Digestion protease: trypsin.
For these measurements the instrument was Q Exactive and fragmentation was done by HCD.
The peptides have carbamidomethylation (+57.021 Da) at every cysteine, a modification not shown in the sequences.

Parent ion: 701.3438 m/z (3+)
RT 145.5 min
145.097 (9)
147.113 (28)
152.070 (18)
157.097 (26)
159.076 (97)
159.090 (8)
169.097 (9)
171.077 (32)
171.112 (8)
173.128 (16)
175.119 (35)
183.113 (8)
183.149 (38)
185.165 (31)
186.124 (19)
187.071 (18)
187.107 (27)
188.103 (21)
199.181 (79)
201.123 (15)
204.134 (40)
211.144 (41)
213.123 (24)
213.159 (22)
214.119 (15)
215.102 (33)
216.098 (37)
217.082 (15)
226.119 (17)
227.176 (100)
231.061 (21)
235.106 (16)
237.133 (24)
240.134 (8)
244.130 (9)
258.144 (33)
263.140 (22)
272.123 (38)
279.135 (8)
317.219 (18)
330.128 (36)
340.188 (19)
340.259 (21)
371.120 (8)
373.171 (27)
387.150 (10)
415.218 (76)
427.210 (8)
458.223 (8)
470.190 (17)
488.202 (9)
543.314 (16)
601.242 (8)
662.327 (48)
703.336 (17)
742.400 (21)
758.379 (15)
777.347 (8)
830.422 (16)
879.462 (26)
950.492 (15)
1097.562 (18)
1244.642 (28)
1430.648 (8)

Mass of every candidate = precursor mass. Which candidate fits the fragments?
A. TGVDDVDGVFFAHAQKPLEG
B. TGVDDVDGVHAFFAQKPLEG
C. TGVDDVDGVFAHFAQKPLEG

A, i.e. TGVDDVDGVFFAHAQKPLEG. For the b and y ions, the match counts are 12 for A, 9 for B and 10 for C.

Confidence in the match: confident
Fragment ions:
- y(4), 415.22
- y(5), 543.31
- y(7), 742.40
- y(8), 879.46
- y(9), 950.49
- y(10), 1097.56
- y(11), 1244.64
- y(14)^2, 758.38
- b(2), 159.08
- b(3), 258.14
- b(4), 373.17
- b(5), 488.20
- y(2)-H2O, 187.07
- b(3)-H2O, 240.13
- b(5)-H2O, 470.19
- internal GVD, 272.12
- internal VDD, 330.13
- internal PLE, 340.19
- internal GVDD, 387.15
- internal FAHA, 427.21